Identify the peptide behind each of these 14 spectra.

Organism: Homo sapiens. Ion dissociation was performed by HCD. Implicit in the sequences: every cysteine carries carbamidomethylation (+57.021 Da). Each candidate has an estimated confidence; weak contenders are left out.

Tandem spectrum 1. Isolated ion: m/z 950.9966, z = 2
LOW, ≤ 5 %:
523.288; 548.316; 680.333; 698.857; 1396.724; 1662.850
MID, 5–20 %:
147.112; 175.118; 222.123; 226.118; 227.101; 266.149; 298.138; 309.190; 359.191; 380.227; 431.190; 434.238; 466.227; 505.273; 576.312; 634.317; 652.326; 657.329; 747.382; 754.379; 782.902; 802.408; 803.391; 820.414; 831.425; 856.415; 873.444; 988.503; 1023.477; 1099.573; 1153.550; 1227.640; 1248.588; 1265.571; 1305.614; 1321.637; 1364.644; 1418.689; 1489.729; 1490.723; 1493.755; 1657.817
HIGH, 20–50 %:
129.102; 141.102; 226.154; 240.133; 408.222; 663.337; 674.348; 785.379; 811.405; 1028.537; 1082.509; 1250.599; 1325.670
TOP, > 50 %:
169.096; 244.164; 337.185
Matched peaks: y2 = 244.164; b4 = 337.185; b2 = 169.096; b3 = 240.133; a2 = 141.102; y6 = 674.348; y7-H2O = 785.379; y12 = 1325.670; b5 = 408.222; y1-H2O = 129.102; y9 = 1028.537; y2-H2O = 226.154; y12++ = 663.337; y14 = 1493.755; internal PAFD = 431.190; y14++ = 747.382; internal PAP = 266.149; a5 = 380.227; b17 = 1657.817; y16++ = 831.425; internal APE = 298.138; b17-H2O++ = 820.414; internal PAPEA = 466.227; a4 = 309.190; b3-H2O = 222.123; y1 = 147.112; b7 = 576.312; b9 = 802.408; internal PEAPKE = 652.326; y7 = 803.391; b13 = 1227.640; y3 = 359.191; y10 = 1099.573; b10 = 873.444; b6 = 505.273; internal PE = 227.101; y15++ = 782.902; internal PAPAP = 434.238; internal PEAPK = 523.288; y13++ = 698.857; a7 = 548.316
Rank 1: APAPAPAPEAPKEPAFDPK - 99%
Molecular formula: C88H133N21O26 | Error: +2.9 ppm | Intensity explained: 77% | Stretches of unproven order: A1-P2, P8-E9, P11-K12, P14-F16

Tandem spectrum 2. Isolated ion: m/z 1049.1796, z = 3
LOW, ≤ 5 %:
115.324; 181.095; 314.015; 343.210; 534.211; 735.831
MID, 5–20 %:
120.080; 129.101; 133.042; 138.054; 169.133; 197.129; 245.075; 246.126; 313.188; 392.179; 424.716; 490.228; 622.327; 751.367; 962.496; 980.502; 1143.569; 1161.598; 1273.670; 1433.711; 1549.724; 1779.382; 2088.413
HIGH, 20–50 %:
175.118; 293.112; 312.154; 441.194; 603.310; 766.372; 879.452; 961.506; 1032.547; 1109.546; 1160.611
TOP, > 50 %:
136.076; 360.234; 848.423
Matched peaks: y7 = 848.423; Y immonium = 136.076; y3 = 360.234; y9 = 1032.547; y8 = 961.506; y10 = 1160.611; y1 = 175.118; internal YE = 293.112; C(cam) immonium = 133.042; y5 = 622.327; y16++ = 962.496; internal PV-CO = 169.133; internal YEV = 392.179; y10-NH3 = 1143.569; y11 = 1273.670; internal IQA = 313.188; y12 = 1433.711; y7++ = 424.716; F immonium = 120.080; y6 = 751.367; internal PV = 197.129; y3-NH3 = 343.210
Rank 1: GGYEVIYLTEPVVEYCIQALPEFDGKR - 90%
Molecular formula: C144H217N33O44S | Error: -9.8 ppm | Intensity explained: 68% | Stretches of unproven order: G1-P11, V12-Y15, F23-D24, G25-K26

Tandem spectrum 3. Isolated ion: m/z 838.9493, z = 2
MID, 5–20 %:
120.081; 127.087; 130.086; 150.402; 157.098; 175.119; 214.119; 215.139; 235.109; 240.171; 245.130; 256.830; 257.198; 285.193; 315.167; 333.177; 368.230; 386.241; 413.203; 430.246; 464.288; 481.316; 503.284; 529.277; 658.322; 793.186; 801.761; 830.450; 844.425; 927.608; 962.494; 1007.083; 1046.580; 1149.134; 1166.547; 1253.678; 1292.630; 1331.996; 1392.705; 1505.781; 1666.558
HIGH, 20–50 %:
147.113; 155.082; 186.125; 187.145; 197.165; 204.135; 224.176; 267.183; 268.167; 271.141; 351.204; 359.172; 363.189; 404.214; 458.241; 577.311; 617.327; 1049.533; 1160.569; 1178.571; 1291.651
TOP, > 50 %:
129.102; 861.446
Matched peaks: y1-H2O = 129.102; y8 = 861.446; y4 = 404.214; y2 = 204.135; y10 = 1049.533; y11 = 1178.571; y6 = 617.327; y12 = 1291.651; internal PFN = 359.172; y2-H2O = 186.125; b2-H2O = 267.183; y1 = 147.113; internal PFNV = 458.241; y11-H2O = 1160.569; b2-NH3 = 268.167; internal LT-CO = 187.145; internal PFNVA = 529.277; y1-NH3 = 130.086; b2 = 285.193; b3 = 386.241; y3 = 333.177; internal LT = 215.139; b4-H2O = 481.316; internal NV = 214.119; y13 = 1392.705; y3-H2O = 315.167; internal PFNVAE = 658.322; y9 = 962.494; b3-H2O = 368.230; a2 = 257.198; y14 = 1505.781; F immonium = 120.081; y5 = 503.284; y8-NH3 = 844.425; internal PF = 245.130
Rank 1: [+43.0058]-KLTIESTPFNVAEGK - 99%
Molecular formula: C74H121N19O25 | Error: +3.5 ppm | Intensity explained: 68% | Stretches of unproven order: P8-F9

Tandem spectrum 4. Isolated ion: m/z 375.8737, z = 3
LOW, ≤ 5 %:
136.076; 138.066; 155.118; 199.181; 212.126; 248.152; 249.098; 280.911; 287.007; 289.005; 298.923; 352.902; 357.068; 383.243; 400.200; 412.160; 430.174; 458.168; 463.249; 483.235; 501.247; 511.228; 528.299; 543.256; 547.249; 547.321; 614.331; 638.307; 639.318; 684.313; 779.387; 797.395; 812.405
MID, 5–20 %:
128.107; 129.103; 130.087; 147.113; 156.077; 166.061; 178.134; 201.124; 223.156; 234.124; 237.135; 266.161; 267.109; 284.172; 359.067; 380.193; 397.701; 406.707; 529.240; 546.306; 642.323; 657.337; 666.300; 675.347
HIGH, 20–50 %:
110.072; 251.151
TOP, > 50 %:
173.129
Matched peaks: a2 = 173.129; internal LH = 251.151; H immonium = 110.072; y1-H2O = 129.103; y2-H2O = 266.161; internal HQ[+0.9840]YV = 529.240; y5 = 675.347; y2 = 284.172; internal LHQ[+0.9840] = 380.193; y1-NH3 = 130.087; b2 = 201.124; y1 = 147.113; internal LH-CO = 223.156; internal HQ[+0.9840] = 267.109; y6++ = 406.707; y4 = 546.306; internal VH = 237.135; internal HQ[+0.9840]Y = 430.174; internal YVH = 400.200; internal LHQ[+0.9840]Y = 543.256; y3 = 383.243; y7++ = 463.249; y6 = 812.405; Y immonium = 136.076
Rank 1: SLLHQ[+0.9840]YVHK - 99%
Molecular formula: C52H80N14O14 | Error: +1.3 ppm | Intensity explained: 69% | Stretches of unproven order: S1-L2

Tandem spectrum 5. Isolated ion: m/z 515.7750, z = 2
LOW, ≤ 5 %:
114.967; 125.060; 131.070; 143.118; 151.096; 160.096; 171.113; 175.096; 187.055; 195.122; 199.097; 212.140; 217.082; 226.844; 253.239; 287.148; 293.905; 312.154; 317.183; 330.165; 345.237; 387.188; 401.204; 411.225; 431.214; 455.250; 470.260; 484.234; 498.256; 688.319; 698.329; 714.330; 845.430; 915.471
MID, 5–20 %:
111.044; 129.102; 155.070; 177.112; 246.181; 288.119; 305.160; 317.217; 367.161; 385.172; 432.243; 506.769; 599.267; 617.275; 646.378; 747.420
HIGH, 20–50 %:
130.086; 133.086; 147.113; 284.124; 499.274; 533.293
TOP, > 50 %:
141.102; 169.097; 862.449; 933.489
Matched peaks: a2 = 141.102; y8 = 862.449; b2 = 169.097; y9 = 933.489; b3 = 284.124; y5 = 533.293; y1-NH3 = 130.086; y1 = 147.113; y3 = 317.217; y7 = 747.420; b4 = 385.172; y1-H2O = 129.102; y2 = 246.181; internal ADT = 288.119; p-H2O++ = 506.769; y4 = 432.243; y6 = 646.378; b4-H2O = 367.161; y9-H2O = 915.471; internal DTIT = 431.214; b7 = 714.330; internal TDAV = 387.188; internal ADTI = 401.204; internal DTI = 330.165; b5 = 498.256; internal DT = 217.082; internal AV-CO = 143.118; a5 = 470.260; internal DTI-H2O = 312.154; y8-NH3 = 845.430; internal AV = 171.113
Rank 1: PADTITDAVK - 99%
Molecular formula: C44H75N11O17 | Error: +1.2 ppm | Intensity explained: 77% | Stretches of unproven order: none

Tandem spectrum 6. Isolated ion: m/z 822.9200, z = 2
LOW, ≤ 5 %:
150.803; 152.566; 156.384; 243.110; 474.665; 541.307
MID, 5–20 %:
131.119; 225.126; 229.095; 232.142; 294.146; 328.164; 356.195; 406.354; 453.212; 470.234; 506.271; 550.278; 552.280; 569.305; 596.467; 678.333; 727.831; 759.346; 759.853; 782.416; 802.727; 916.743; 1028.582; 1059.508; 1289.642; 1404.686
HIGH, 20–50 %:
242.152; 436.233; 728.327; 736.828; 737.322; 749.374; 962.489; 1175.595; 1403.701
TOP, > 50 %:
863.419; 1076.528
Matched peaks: y10 = 1076.528; y8 = 863.419; y13 = 1403.701; y9 = 962.489; b2 = 242.152; y11 = 1175.595; y7 = 749.374; y4 = 436.233; y12 = 1289.642; b5 = 569.305; y6 = 678.333; y5 = 550.278; b4-NH3 = 453.212; y10-NH3 = 1059.508; y2 = 232.142; b3 = 356.195; internal NNV = 328.164; b5-NH3 = 552.280; b2-NH3 = 225.126; internal NN = 229.095; b7 = 782.416; b4 = 470.234; internal QN = 243.110
Rank 1: LQNNVNVNAQNGFGR - 99%
Molecular formula: C68H109N25O23 | Error: +7.7 ppm | Intensity explained: 72% | Stretches of unproven order: L1-Q2, G12-F13, G14-R15

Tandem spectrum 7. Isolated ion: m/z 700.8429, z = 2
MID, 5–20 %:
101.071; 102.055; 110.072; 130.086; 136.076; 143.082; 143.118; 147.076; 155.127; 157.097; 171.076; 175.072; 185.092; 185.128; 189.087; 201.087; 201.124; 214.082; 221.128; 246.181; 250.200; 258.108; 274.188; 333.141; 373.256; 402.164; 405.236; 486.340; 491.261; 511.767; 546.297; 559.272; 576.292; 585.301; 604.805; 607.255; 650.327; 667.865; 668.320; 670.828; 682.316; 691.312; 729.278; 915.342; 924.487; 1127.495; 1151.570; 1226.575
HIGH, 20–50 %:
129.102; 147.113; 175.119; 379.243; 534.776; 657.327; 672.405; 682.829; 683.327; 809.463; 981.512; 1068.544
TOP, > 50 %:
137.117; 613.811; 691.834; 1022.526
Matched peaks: p-H2O++ = 691.834; y12++ = 613.811; y1 = 175.119; y10++ = 534.776; y7 = 809.463; y6 = 672.405; y9 = 981.512; y10 = 1068.544; y13++ = 657.327; b8 = 729.278; y11++ = 585.301; internal TS-H2O = 171.076; y4 = 486.340; H immonium = 110.072; y2 = 274.188; b2 = 175.072; b4 = 333.141; b3-H2O = 214.082; a2 = 147.076; y3 = 373.256; y9++ = 491.261; b13 = 1226.575; y7++ = 405.236; E immonium = 102.055; y11-H2O++ = 576.292; b10 = 915.342; y12-H2O++ = 604.805; y8 = 924.487; internal TS = 189.087; b5-H2O = 402.164; b12 = 1127.495
Rank 1: SSGTSGDHGELVVR - 99%
Molecular formula: C56H93N19O23 | Error: +1.5 ppm | Intensity explained: 54% | Stretches of unproven order: G9-E10

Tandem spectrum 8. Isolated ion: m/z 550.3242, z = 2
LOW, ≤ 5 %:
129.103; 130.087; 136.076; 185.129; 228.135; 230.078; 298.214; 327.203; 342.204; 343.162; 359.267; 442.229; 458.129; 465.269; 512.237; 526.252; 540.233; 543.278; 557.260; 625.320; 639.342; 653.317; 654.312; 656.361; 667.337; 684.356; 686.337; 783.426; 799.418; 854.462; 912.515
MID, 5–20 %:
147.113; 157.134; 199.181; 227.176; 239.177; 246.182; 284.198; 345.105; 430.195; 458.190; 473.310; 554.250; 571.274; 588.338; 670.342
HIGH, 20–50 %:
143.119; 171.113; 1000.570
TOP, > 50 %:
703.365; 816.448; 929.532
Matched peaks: y7 = 816.448; y6 = 703.365; y8 = 929.532; b2 = 171.113; a2 = 143.119; y9 = 1000.570; y5 = 588.338; internal IL-CO = 199.181; b3 = 284.198; internal LDDN = 458.190; y4 = 473.310; internal DDN = 345.105; internal AI-CO = 157.134; internal IL = 227.176; y2 = 246.182; y1 = 147.113; internal DNL = 343.162; internal AI = 185.129; y1-NH3 = 130.087; y3 = 359.267; internal NLV = 327.203; internal DNLV = 442.229; y1-H2O = 129.103; internal NL = 228.135; y6-NH3 = 686.337; internal ILD = 342.204; y7-NH3 = 799.418; y8-NH3 = 912.515; internal AIL = 298.214; y8++ = 465.269; internal DN = 230.078; b8 = 854.462
Rank 1: VAILDDNLVK - 99%
Molecular formula: C49H86N12O16 | Error: +4.9 ppm | Intensity explained: 87% | Stretches of unproven order: none

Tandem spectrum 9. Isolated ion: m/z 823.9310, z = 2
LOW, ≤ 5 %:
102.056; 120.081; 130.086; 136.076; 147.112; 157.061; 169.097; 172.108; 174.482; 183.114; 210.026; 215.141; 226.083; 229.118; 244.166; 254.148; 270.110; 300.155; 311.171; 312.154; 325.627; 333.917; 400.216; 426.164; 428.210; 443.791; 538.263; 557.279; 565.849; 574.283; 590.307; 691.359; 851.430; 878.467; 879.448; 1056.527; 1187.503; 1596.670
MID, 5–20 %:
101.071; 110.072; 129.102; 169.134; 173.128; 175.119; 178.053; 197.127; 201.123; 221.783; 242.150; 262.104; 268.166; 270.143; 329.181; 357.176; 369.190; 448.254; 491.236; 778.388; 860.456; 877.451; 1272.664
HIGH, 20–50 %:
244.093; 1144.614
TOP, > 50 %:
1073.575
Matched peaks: y10 = 1073.575; y11 = 1144.614; b3-H2O = 244.093; y1 = 175.119; internal SLQ = 329.181; b4-H2O = 357.176; y7 = 778.388; internal SL = 201.123; internal PV-CO = 169.134; internal APV = 268.166; b3 = 262.104; internal LQ = 242.150; internal SL-CO = 173.128; internal PV = 197.127; y8 = 877.451; Q immonium = 101.071; y12 = 1272.664; y4 = 491.236; internal SLQ-H2O = 311.171; b6 = 574.283; b2-H2O = 157.061; internal SLQA = 400.216; internal SL-H2O = 183.114; y5 = 590.307; y6 = 691.359; internal AP = 169.097
Rank 1: SSSLQAPVVSTVGMQR - 99%
Molecular formula: C68H119N21O24S | Error: +1.0 ppm | Intensity explained: 68% | Stretches of unproven order: P7-V8, G13-Q15

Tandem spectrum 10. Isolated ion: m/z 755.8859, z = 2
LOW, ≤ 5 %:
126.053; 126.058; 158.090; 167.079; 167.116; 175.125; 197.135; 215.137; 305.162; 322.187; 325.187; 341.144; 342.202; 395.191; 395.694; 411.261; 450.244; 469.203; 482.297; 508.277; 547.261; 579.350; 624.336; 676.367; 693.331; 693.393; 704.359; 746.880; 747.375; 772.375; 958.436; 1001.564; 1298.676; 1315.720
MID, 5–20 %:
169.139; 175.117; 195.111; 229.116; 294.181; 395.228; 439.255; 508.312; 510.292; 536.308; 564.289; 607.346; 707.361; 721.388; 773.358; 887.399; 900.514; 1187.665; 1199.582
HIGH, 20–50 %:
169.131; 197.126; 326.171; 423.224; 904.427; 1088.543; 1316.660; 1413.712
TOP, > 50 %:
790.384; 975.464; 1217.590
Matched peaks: y6 = 790.384; y10 = 1217.590; y8 = 975.464; y7 = 904.427; y9 = 1088.543; b4 = 423.224; y12 = 1413.712; internal PVE = 326.171; y11 = 1316.660; b3 = 294.181; y4 = 564.289; internal PVEL = 439.255; b7 = 721.388; b5 = 536.308; a5 = 508.312; b6 = 607.346; y1 = 175.117; b2 = 195.111; y6-NH3 = 773.358; a4 = 395.228; internal PVELA = 510.292; y12++ = 707.361; y10-H2O = 1199.582; y7-NH3 = 887.399; internal VE = 229.116; y2 = 322.187; a2 = 167.116; y5 = 693.331; p-NH3++ = 747.375; internal PVELAN = 624.336; a6 = 579.350; y2-NH3 = 305.162; y3 = 450.244; internal VEL = 342.202; b7-NH3 = 704.359; internal PENQ = 469.203; y1-NH3 = 158.090; p-H2O++ = 746.880; y8-NH3 = 958.436; y6++ = 395.694; a7 = 693.393; y4-NH3 = 547.261; internal NPE = 341.144; y6-H2O = 772.375
Rank 1: PPVELANPENQFR - 99%
Molecular formula: C67H103N19O21 | Error: -0.2 ppm | Intensity explained: 85% | Stretches of unproven order: none

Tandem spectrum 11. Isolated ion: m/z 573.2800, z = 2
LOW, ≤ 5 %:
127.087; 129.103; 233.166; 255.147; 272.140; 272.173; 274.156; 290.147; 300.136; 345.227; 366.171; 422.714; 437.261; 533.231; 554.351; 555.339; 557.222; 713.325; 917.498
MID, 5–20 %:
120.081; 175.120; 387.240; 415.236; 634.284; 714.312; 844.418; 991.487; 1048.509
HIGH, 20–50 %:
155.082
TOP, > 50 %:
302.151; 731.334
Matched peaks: y6 = 731.334; b3 = 302.151; b2 = 155.082; a4 = 387.240; y7 = 844.418; y9 = 1048.509; y1 = 175.120; F immonium = 120.081; y8 = 991.487; b4 = 415.236; y5 = 634.284; y6-NH3 = 714.312; y6-H2O = 713.325; y6++ = 366.171; y2 = 290.147; a3 = 274.156; a2 = 127.087; y4 = 533.231; internal PTNED = 557.222; y2-H2O = 272.140; y7++ = 422.714
Rank 1: PGFLPTNEDR - 90%
Molecular formula: C50H76N14O17 | Error: -5.1 ppm | Intensity explained: 94% | Stretches of unproven order: N7-E8

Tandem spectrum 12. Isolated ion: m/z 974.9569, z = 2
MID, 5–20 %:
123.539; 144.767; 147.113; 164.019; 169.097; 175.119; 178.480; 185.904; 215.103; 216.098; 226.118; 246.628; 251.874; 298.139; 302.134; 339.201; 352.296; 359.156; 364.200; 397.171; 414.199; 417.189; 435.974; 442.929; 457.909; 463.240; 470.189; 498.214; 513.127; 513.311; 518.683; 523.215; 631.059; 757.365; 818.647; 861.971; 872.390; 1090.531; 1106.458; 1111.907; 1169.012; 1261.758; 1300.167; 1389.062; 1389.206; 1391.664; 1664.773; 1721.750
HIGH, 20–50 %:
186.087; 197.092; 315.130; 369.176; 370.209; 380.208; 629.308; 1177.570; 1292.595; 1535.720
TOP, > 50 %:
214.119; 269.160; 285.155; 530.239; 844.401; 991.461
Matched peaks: b2 = 214.119; y2 = 269.160; y4 = 530.239; b3 = 285.155; y7 = 844.401; y8 = 991.461; y11 = 1292.595; y10 = 1177.570; y14 = 1535.720; internal NAE = 315.130; y5 = 629.308; internal NA = 186.087; b2-NH3 = 197.092; y3 = 370.209; b4-NH3 = 397.171; y6 = 757.365; y15 = 1664.773; internal GSVD = 359.156; y9 = 1090.531; y12 = 1391.664; internal VD = 215.103; internal SQ = 216.098; internal SVD = 302.134; b4 = 414.199; internal VCTH = 498.214
Rank 1: VNAEGSVDSVFSQVCTHL - 99%
Molecular formula: C82H129N23O30S | Error: -0.2 ppm | Intensity explained: 63% | Stretches of unproven order: V1-N2, G5-S6, H17-L18

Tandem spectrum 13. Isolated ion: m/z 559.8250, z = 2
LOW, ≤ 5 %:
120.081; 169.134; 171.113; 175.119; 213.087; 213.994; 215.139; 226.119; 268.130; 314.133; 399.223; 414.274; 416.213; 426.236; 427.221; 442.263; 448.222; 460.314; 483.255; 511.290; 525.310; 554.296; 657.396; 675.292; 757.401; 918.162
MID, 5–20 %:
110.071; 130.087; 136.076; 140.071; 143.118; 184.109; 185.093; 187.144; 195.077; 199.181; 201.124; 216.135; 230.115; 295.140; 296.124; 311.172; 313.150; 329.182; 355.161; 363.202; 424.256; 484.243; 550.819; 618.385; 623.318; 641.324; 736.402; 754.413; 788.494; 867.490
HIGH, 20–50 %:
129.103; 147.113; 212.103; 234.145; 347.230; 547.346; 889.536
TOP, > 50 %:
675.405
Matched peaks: y7 = 675.405; y2 = 234.145; y1-H2O = 129.103; y3 = 347.230; y9 = 889.536; b2-H2O = 212.103; y1 = 147.113; y5 = 547.346; y8 = 788.494; y1-NH3 = 130.087; b2 = 230.115; y6 = 618.385; internal TL-CO = 187.144; y2-H2O = 216.135; b7-H2O = 641.324; b3-H2O = 313.150; b5-NH3 = 484.243; p-H2O++ = 550.819; internal SI = 201.124; internal LGAS = 329.182; internal LG-CO = 143.118; b9-H2O = 867.490; b8-H2O = 754.413; b2-NH3 = 213.087; y4 = 460.314; b4-NH3 = 427.221; b6-H2O = 554.296; y7-H2O = 657.396; b3-NH3 = 314.133; internal LG = 171.113; b5-H2O = 483.255; b4-H2O = 426.236; internal TL = 215.139
Rank 1: QTTLGASILSK - 99%
Molecular formula: C48H87N13O17 | Error: +1.0 ppm | Intensity explained: 68% | Stretches of unproven order: Q1-T2

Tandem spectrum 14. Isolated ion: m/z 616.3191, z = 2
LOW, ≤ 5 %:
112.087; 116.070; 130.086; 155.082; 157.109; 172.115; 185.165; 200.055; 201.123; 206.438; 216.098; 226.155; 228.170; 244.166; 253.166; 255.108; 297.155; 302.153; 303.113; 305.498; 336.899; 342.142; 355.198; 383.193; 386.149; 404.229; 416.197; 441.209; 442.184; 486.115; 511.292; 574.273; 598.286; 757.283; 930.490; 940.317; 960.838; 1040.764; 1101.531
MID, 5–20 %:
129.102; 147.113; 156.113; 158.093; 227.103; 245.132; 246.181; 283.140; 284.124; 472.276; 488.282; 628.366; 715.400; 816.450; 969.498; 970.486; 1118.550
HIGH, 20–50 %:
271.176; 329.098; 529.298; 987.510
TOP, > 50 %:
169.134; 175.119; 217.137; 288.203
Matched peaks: a2 = 217.137; y5 = 529.298; y10 = 987.510; y4 = 472.276; y7 = 715.400; y11 = 1118.550; b2 = 245.132; y1 = 147.113; y8 = 816.450; y2 = 246.181; y6 = 628.366; y1-H2O = 129.102; y10-NH3 = 970.486; internal GPE = 284.124; y10-H2O = 969.498; internal PE = 227.103; y9 = 930.490; internal VGPE = 383.193; y1-NH3 = 130.086; b3 = 302.153; internal MGN = 303.113; internal GP = 155.082; internal NT = 216.098; y2-H2O = 228.170; y5-H2O = 511.292; y11-NH3 = 1101.531; b4 = 416.197
Rank 1: IMGNTSVGPEVK - 99%
Molecular formula: C52H90N14O18S | Error: -3.4 ppm | Intensity explained: 46% | Stretches of unproven order: P9-E10